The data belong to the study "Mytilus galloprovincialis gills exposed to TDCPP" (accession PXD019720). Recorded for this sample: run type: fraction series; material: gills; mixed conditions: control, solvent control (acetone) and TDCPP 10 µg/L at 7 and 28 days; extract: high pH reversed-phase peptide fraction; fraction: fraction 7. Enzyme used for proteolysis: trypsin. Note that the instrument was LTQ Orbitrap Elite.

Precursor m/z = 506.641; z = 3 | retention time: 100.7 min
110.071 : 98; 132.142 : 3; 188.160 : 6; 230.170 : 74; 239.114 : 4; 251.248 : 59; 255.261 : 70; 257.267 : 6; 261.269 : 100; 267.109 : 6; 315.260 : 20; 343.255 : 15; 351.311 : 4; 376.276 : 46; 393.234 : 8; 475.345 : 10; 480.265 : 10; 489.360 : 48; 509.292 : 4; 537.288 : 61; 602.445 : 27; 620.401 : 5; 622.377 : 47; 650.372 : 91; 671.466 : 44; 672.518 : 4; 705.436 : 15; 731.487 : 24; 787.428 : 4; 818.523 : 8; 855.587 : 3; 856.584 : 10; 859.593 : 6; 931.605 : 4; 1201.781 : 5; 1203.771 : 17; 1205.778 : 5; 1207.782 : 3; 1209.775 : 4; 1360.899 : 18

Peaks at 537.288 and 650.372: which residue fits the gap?
The distance between the peaks is 113.084, which fits the residue mass of leucine or isoleucine (L/I), 113.084.

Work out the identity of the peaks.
[(110.07, "imm H"), (230.17, "cleaved tag"), (239.11, "internal HE-CO"), (267.11, "internal HE"), (376.28, "y1"), (393.23, "b1"), (480.27, "b2"), (489.36, "y2"), (509.29, "a3"), (537.29, "b3"), (602.45, "y3"), (622.38, "a4"), (650.37, "b4"), (731.49, "y4"), (787.43, "b5")]

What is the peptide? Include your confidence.
[TMT6plex]-YSGIHEILK[TMT6plex]
Assignment confidence: very strong, 99%
Other possibilities: none in contention

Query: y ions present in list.
y1, y2, y3 and y4.